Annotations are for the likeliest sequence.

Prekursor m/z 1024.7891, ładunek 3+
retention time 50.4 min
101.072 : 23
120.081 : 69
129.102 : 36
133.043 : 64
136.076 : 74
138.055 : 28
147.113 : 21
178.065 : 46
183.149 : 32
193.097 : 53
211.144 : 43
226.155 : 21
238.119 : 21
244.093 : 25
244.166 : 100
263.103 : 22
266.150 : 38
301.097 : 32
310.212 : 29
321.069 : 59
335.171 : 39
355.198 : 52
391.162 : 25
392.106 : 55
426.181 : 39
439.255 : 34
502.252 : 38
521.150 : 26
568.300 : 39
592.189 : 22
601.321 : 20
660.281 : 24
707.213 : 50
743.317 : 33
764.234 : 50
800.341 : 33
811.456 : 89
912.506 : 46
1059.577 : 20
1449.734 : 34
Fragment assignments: 147.11 is y1 +K, 244.17 is y2 +P, 502.25 is y4 +EE, 601.32 is y5 +V, 811.46 is y7 +PL, 912.51 is y8 +T, 1059.58 is y9 +F, 1449.73 is y12 +FDQ, 321.07 is b2 +C[Carbamidomethyl]C[Carbamidomethyl], 392.11 is b3 +A, 521.15 is b4 +E, 592.19 is b5 +A, 764.23 is b6 +D[Carbamidomethyl], 129.10 is y1-H2O, 226.16 is y2-H2O, 355.20 is y3-H2O, 133.04 is a1, 183.15 is int. PL-CO, 211.14 is int. PL, 244.09 is int. AD[Carbamidomethyl], 263.10 is int. FD, 266.15 is int. PPA, 310.21 is int. PLV, 391.16 is int. FDQ, 426.18 is int. PPAC[Carbamidomethyl], 439.26 is int. PLVE, 568.30 is int. PLVEE, 660.28 is int. PPAC[Carbamidomethyl]YA, 101.07 is immonium Q, 120.08 is immonium F, 136.08 is immonium Y
Ranking:
1) C[Carbamidomethyl]C[Carbamidomethyl]AEAD[Carbamidomethyl]PPAC[Carbamidomethyl]YATVFDQFTPLVEEPK, 60%
Neutral mass: 3071.345 Da

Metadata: Species sampled: Equus caballus. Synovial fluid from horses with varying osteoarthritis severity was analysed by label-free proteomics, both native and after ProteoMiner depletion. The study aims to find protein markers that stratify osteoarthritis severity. Sample conditions: material: synovial fluid; extract: native (no depletion). Cleaved with trypsin. MS/MS acquired on Q Exactive.